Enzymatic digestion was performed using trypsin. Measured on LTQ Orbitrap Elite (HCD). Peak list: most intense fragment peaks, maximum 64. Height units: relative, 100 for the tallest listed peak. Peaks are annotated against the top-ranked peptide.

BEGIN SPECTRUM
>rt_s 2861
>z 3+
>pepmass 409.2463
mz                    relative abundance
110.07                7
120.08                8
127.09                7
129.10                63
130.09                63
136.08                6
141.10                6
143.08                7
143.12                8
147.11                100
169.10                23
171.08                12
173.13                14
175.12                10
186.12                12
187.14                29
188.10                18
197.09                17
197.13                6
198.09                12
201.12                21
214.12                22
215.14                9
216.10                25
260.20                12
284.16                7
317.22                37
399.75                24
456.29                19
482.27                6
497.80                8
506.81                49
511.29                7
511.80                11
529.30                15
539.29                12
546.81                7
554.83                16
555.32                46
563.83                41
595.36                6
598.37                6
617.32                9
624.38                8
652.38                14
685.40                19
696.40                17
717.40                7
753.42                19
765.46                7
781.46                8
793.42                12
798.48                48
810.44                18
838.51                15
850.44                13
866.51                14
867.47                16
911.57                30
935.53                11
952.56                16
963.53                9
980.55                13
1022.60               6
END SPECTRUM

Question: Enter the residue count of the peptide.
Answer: The peptide has 11 residues.

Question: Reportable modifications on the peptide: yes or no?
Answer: No, none.

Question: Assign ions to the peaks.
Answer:
| m/z | ion |
|---|---|
| 147.11 | y1 |
| 260.20 | y2 |
| 317.22 | y3 |
| 529.30 | y5 |
| 685.40 | y6 |
| 798.48 | y7 |
| 399.75 | y7 2+ |
| 911.57 | y8 |
| 456.29 | y8 2+ |
| 506.81 | y9 2+ |
| 563.83 | y10 2+ |
| 214.12 | b2 |
| 129.10 | y1-H2O |
| 130.09 | y1-NH3 |
| 511.29 | y5-H2O |
| 781.46 | y7-NH3 |
| 497.80 | y9-H2O 2+ |
| 554.83 | y10-H2O 2+ |
| 555.32 | y10-NH3 2+ |
| 197.09 | b2-NH3 |
| 186.12 | a2 |
| 187.14 | internal-TL-CO |
| 188.10 | internal-NT-CO |
| 197.13 | internal-TL-H2O |
| 198.09 | internal-NT-H2O |
| 215.14 | internal-TL |
| 216.10 | internal-NT |
| 482.27 | internal-IRPD |

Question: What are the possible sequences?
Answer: VNTLIRPDGLK
Estimated probability: 0.99

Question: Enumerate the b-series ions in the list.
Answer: b2.

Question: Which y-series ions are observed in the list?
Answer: y1, y2, y3, y5, y6, y7, y8, y9 and y10.